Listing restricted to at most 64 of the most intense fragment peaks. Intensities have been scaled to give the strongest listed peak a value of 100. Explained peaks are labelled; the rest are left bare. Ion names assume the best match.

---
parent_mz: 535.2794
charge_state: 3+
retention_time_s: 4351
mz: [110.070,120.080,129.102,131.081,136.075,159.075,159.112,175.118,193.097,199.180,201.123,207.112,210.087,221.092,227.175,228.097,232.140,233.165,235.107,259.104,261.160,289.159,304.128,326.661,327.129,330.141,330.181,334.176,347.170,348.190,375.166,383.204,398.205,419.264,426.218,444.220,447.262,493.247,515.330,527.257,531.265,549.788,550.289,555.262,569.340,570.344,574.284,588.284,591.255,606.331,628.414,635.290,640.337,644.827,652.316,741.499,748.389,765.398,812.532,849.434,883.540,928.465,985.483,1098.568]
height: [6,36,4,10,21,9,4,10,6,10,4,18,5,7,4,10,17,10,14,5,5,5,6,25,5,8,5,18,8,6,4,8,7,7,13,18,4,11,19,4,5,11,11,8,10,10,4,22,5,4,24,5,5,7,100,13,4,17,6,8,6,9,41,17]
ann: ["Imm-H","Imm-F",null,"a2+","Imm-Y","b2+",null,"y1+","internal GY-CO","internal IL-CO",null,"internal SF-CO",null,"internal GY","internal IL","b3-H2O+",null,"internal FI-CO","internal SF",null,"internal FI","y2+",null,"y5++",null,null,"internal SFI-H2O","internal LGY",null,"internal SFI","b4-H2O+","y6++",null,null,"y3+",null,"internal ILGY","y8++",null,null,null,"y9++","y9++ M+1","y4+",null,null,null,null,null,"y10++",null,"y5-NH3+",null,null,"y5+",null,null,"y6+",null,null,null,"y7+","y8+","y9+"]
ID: ASSFILGYLPEHNR
How sure: 99%
Modifications: none; Chemical formula: C73H110N20O21; Theoretical neutral mass: 1602.8154 Da; Share of listed intensity explained: 66%; Bond coverage: 11 of 13; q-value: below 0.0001; Precursor neutral mass: 1602.816 Da

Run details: Organism of origin: Toxoplasma gondii ME49. Recorded for this sample: strain: ME49; extract: in-gel tryptic digest. The sample was digested using trypsin. MS used: Orbitrap Eclipse.